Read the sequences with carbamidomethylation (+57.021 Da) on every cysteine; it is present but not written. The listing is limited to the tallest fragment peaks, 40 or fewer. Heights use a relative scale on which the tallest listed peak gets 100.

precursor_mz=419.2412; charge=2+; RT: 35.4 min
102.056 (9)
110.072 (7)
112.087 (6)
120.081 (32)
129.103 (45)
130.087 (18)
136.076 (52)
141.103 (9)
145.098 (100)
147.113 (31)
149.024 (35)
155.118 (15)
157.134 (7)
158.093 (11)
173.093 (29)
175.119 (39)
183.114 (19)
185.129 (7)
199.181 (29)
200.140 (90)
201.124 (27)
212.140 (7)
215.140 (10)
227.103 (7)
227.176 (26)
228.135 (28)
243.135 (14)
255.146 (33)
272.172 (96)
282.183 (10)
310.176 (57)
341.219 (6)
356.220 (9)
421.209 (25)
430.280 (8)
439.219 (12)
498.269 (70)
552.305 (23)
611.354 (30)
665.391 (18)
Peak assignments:
147.113,y1
310.176,y2
439.219,y3
552.305,y4
665.391,y5
173.093,b2
129.103,y1-H2O
130.087,y1-NH3
421.209,y3-H2O
145.098,a2
356.220,LLE internal
102.056,imm E
136.076,imm Y
Match: TALLEYK, probability 0.99
Mods: none | Formula: C39H64N8O12 | Mass error: +4.1 ppm | Intensity explained: 39% | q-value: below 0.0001

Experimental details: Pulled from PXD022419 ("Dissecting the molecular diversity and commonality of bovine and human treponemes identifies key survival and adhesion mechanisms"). Digest: trypsin. These spectra were measured on Q Exactive.